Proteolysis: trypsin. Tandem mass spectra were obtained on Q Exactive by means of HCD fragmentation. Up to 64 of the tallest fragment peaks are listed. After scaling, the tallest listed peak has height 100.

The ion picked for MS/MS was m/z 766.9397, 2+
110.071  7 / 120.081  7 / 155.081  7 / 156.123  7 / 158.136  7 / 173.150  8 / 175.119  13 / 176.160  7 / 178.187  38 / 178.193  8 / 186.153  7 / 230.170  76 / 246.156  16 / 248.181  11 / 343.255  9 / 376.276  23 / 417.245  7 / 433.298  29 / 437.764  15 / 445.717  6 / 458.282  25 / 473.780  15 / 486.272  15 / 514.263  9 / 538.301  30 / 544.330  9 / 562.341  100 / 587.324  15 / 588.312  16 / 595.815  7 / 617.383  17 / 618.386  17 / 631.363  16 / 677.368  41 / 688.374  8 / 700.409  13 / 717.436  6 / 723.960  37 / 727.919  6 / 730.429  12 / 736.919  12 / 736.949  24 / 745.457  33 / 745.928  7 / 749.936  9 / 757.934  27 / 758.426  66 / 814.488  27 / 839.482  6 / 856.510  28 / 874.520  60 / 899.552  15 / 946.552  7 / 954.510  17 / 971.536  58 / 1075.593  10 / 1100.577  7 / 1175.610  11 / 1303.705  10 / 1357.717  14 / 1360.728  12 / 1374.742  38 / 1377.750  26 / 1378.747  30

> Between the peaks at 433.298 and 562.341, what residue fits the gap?
The distance between the peaks is 129.043, which fits the residue mass of glutamate (E), 129.043.

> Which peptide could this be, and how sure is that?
{"(+229.16)-LDELRDEGK(+229.16)": "99%"}

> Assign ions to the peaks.
y3 = 562.341 | intact tag = 230.170 | precursor-NH3 2+ = 758.426 | b6 = 971.536 | y4 = 677.368 | y7 2+ = 538.301 | y2 = 433.298 | b5 = 856.510 | precursor-H2O 2+ = 757.934 | b2 = 458.282 | y1 = 376.276 | b6-NH3 = 954.510 | b6 2+ = 486.272 | y6 2+ = 473.780 | b3 = 587.324 | b4 = 700.409 | y7 = 1075.593 | y3-H2O = 544.330 | b1 = 343.255 | internal DELR = 514.263 | y8 2+ = 595.815 | y6 = 946.552 | b7 = 1100.577 | b5-NH3 = 839.482

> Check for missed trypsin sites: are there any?
The sequence shows 1: after R5.

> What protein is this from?
Albumin (ALB, P02768), residues 206 to 214.

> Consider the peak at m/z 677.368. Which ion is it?
What appears at m/z 677.368 is y4, namely the last 4 residues (DEGK), charge 1+.

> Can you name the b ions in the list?
b1, b2, b3, b4, b5, b6 and b7.